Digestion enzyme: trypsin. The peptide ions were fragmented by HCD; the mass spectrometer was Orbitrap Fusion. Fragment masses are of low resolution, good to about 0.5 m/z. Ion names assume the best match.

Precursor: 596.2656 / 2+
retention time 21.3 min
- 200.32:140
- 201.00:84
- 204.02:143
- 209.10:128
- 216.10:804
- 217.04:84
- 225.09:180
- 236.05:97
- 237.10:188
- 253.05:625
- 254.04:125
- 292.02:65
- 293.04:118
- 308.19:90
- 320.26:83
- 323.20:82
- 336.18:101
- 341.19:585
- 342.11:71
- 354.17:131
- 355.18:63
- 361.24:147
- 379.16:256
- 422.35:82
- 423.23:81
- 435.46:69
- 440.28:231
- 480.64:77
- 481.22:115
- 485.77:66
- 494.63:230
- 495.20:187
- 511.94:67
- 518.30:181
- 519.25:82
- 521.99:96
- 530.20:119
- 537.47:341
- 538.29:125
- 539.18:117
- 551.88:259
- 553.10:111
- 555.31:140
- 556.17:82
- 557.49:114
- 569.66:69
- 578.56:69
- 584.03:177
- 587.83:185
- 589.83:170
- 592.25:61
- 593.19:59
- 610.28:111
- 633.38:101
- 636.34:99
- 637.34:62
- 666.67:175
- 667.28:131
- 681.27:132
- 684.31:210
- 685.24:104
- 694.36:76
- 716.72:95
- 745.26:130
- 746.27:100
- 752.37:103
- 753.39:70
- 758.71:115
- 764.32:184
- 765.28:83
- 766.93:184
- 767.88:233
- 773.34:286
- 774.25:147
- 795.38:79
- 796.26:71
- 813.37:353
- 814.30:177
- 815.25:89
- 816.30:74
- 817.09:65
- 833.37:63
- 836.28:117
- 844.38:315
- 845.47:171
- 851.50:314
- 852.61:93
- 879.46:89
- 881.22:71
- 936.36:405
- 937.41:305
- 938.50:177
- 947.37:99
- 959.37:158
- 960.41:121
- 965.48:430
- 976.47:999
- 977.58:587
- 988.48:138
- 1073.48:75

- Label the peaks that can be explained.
  m/z 204.02: y2+
m/z 341.19: y3+
m/z 440.28: y4+
m/z 555.31: y5+
m/z 684.31: y6+
m/z 813.37: y7+
m/z 976.47: y8+
m/z 216.10: b2+
m/z 379.16: b3+
m/z 637.34: b5+
m/z 752.37: b6+
m/z 851.50: b7+
m/z 988.48: b8+
m/z 323.20: y3-H2O+
m/z 667.28: y6-NH3+
m/z 795.38: y7-H2O+
m/z 959.37: y8-NH3+
m/z 361.24: b3-H2O+
m/z 833.37: b7-H2O+
m/z 685.24: y6+ M+1
m/z 814.30: y7+ M+1
m/z 852.61: b7+ M+1
m/z 960.41: y8-NH3+ M+1
m/z 977.58: y8+ M+1

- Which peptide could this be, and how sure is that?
  - SKYEEDVHAN, 0.99